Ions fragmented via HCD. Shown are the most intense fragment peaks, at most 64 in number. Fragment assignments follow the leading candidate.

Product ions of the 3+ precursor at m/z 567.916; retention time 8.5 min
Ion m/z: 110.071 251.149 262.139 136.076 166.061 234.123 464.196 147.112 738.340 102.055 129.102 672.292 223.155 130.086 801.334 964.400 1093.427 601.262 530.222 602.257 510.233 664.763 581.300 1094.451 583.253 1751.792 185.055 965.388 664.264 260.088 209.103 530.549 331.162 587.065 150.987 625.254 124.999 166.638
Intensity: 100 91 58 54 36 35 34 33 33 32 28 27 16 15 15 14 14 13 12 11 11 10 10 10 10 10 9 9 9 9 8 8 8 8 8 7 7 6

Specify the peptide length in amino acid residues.
15 residues long.

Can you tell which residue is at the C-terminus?
Residue: lysine (K).

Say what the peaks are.
  147.112 y1
  262.139 y2
  464.196 y4
  601.262 y5
  672.292 y6
  801.334 y7
  964.400 y8
  1093.427 y9
  530.222 y14 3+
  251.149 b2
  510.233 b5
  738.340 b7
  129.102 y1-H2O
  130.086 y1-NH3
  583.253 y5-H2O
  223.155 a2
  209.103 internal AH
  260.088 internal DSG
  102.055 imm E
  110.071 imm H
  136.076 imm Y

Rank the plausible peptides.
LHDSGVEYEAHSDDK
Certainty: 99%